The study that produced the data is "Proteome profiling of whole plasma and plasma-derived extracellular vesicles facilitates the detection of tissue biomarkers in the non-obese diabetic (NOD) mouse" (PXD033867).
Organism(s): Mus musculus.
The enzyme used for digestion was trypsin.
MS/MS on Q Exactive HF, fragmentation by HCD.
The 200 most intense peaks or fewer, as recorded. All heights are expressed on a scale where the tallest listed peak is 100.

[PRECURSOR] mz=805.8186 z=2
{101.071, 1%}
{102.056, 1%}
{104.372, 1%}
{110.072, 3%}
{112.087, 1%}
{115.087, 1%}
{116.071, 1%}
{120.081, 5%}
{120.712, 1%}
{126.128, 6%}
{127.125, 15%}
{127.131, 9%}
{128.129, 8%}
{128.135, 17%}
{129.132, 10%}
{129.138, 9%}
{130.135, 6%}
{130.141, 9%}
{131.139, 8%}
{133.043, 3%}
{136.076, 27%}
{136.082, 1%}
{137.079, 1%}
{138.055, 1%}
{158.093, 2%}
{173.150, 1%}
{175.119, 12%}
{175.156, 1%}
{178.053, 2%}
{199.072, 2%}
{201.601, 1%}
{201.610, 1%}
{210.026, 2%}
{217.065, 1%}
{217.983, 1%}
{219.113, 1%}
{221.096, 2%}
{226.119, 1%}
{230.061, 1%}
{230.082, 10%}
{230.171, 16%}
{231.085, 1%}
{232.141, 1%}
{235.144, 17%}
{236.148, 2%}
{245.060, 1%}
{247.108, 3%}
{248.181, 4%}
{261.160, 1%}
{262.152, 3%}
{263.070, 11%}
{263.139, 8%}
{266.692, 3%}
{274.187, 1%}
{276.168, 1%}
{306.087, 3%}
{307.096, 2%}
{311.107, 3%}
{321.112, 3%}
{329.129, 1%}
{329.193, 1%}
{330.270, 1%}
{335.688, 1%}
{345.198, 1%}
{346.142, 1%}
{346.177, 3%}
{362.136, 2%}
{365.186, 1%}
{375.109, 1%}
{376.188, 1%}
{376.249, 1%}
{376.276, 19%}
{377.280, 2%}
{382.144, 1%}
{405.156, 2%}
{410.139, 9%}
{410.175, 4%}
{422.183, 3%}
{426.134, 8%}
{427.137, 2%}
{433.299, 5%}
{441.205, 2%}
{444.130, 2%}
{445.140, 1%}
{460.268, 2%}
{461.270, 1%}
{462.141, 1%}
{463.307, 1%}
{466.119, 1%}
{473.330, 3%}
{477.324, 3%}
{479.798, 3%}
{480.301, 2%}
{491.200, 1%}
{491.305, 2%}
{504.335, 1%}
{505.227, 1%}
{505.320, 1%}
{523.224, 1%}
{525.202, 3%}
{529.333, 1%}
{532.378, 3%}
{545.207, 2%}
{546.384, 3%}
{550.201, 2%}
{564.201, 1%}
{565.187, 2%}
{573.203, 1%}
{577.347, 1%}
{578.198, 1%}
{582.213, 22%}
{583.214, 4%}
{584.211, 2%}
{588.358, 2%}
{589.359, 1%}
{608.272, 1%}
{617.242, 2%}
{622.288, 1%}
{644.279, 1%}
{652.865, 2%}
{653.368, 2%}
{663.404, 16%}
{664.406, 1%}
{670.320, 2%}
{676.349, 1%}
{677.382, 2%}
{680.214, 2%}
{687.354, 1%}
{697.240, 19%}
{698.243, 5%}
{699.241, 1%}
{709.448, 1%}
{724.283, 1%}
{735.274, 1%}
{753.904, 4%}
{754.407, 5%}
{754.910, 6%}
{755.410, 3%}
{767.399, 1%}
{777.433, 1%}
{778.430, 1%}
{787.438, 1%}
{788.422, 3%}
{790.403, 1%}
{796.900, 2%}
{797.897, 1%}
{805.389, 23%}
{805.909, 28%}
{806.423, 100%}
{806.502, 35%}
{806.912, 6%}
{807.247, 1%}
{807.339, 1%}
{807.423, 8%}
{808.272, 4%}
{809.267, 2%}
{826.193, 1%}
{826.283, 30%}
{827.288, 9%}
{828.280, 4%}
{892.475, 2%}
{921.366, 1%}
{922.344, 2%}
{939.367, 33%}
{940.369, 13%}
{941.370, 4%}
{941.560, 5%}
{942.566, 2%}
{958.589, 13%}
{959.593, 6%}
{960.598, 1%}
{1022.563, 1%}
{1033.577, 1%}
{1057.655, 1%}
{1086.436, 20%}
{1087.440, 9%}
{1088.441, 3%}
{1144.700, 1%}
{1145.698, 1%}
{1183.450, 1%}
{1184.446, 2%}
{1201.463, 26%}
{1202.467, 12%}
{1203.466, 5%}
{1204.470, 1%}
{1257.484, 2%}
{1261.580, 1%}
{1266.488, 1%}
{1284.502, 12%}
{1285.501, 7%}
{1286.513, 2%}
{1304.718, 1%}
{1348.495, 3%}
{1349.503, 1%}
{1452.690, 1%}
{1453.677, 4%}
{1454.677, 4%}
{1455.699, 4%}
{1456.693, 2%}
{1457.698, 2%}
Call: VYM[Oxidation]DFLEDC[Carbamidomethyl]C[Carbamidomethyl]SR
Assignment confidence: 0.99
Calculated mass: 1609.6211 Da
Mass error: +1.0 ppm
Matched intensity: 50%
Backbone bonds with an ion: 10 of 11
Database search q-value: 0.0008
Protein's organism: Mus musculus
Observed mass: 1609.623 Da
Fragment assignments:
939.367,y7
826.283,y6
136.076,imm Y
1201.463,y9
582.213,y4
1086.436,y8
697.240,y5
235.144,a2
128.135,reporter ion
127.125,reporter ion
940.369,y7 13C
1284.502,y10-CH4SO
1202.467,y9 13C
175.119,y1
263.070,int. M[Oxidation]D
129.132,reporter ion
129.138,reporter ion
1087.440,y8 13C
127.131,reporter ion
410.139,int. M[Oxidation]DF
130.141,reporter ion
827.288,y6 13C
131.139,reporter ion
128.129,reporter ion
426.134,int. YM[Oxidation]D
263.139,b2
1285.501,y10-CH4SO 13C
126.128,reporter ion
130.135,reporter ion
1203.466,y9 13C2
120.081,imm F
698.243,y5 13C
583.214,y4 13C
941.370,y7 13C2
808.272,y6-H2O
410.175,b3
311.107,int. YM[Oxidation]
525.202,b4
1088.441,y8 13C2
133.043,imm C(cam)
262.152,y2
1348.495,y10
422.183,y3
346.177,b3-CH4SO
1286.513,y10-CH4SO 13C2
1184.446,y9-NH3
158.093,y1-NH3
236.148,a2 13C
922.344,y7-NH3
405.156,y3-NH3
565.187,y4-NH3
680.214,y5-NH3
427.137,int. YM[Oxidation]D 13C
102.056,imm E
573.203,int. YM[Oxidation]DF
137.079,imm Y 13C
1349.503,y10 13C
376.188,int. DFL
608.272,b5-CH4SO
505.227,int. DFLE
523.224,int. M[Oxidation]DFL
1204.470,y9 13C3
1183.450,y9-H2O
699.241,y5 13C2
112.087,imm R-NH3
261.160,int. FL
564.201,y4-H2O